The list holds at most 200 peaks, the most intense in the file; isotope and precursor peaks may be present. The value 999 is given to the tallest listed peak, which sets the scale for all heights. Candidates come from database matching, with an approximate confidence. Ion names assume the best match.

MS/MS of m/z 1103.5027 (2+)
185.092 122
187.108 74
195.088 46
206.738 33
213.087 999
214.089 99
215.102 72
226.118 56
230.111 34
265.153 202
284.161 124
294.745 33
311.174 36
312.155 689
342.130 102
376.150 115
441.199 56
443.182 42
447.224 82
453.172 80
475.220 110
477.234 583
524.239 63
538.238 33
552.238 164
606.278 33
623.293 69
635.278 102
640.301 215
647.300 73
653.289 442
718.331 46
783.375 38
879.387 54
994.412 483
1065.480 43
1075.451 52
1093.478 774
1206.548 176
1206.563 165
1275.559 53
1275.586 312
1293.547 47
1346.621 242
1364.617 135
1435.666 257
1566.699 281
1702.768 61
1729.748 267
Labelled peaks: 265.153 [y2 +VF] | 477.234 [y4 +PD] | 640.301 [y5 +Y] | 195.088 [b2 +HG] | 453.172 [b4 +EE] | 552.238 [b5 +V] | 653.289 [b6 +T] | 879.387 [b8 +PE] | 994.412 [b9 +D] | 1093.478 [b10 +V] | 1206.563 [b11 +L] | 647.300 [b12(2+) +S] | 1364.617 [b13 +A] | 1435.666 [b14 +A] | 718.331 [b14(2+)] | 1566.699 [b15 +M] | 1729.748 [b16 +Y] | 635.278 [b6-H2O] | 1075.451 [b10-H2O] | 538.238 [b10-H2O(2+)] | 1275.586 [b12-H2O] | 1346.621 [b13-H2O] | 1065.480 [a10] | 185.092 [int. PD-CO] | 187.108 [int. DV-CO] | 213.087 [int. PD] | 215.102 [int. DV] | 230.111 [int. SAA] | 312.155 [int. PDV] | 342.130 [int. PED] | 376.150 [int. YPD] | 441.199 [int. PEDV] | 475.220 [int. YPDV] | 214.089 [int. PD 13C]
Proposed sequence: HGEEVTPEDVLSAAMYPDVF (confident)
Modifications: none; Chemical formula: C98H144N22O34S; Calculated mass: 2204.9936 Da; Error: -1.2 ppm; Cleavages seen: 14 of 19; Taxon: Homo sapiens; Measured neutral mass: 2204.991 Da; Order not fixed by the main ion series: H1-G2, P7-E8, P17-D18, V19-F20

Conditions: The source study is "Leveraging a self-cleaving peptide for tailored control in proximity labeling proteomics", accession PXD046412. The sample was prepared from Homo sapiens. Enzyme used for proteolysis: trypsin. Acquisition instrument: Q Exactive HF. Charge deconvolution was applied to those fragments whose charge was readable.